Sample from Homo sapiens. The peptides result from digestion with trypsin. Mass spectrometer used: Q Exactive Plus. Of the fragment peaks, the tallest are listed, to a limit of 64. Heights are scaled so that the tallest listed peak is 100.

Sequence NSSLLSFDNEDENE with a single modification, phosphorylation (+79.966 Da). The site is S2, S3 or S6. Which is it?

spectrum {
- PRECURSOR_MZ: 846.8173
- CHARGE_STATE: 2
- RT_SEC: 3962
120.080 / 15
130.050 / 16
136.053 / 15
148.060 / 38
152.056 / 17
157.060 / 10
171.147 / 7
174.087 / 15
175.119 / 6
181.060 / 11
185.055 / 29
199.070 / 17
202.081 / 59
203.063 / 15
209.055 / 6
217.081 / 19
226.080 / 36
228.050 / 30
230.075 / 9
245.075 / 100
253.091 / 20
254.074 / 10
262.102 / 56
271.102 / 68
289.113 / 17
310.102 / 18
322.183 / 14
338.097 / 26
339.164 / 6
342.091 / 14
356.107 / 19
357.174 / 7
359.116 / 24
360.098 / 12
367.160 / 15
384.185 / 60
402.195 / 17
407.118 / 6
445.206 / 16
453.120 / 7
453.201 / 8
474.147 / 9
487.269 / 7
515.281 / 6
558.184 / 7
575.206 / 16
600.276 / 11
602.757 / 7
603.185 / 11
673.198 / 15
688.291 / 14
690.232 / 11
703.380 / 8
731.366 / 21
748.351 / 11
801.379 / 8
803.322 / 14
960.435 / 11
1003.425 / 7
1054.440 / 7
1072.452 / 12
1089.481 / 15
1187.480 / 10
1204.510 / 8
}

For b3 at 289.113, b4 at 402.195 and b5 at 515.281, S6 gives a match and placement on S3 gives none. Take b2 at 202.081, b3 at 289.113 and b4 at 402.195: this evidence fits S6 and not S2. The modification is located at S6, i.e. NSSLLS[+79.9663]FDNEDENE.

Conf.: 99%
Assignments:
120.08 → imm F
130.05 → y1-18
148.06 → y1
174.09 → a2
185.06 → b2-17
202.08 → b2
230.08 → int(DN)
245.08 → y2-17
262.10 → y2
271.10 → b3-18
289.11 → b3
359.12 → int(DNE)
384.19 → b4-18
402.20 → b4
474.15 → int(DNED)
515.28 → b5
731.37 → b7-98
960.44 → b9-98
1089.48 → b10-98
1204.51 → b11-98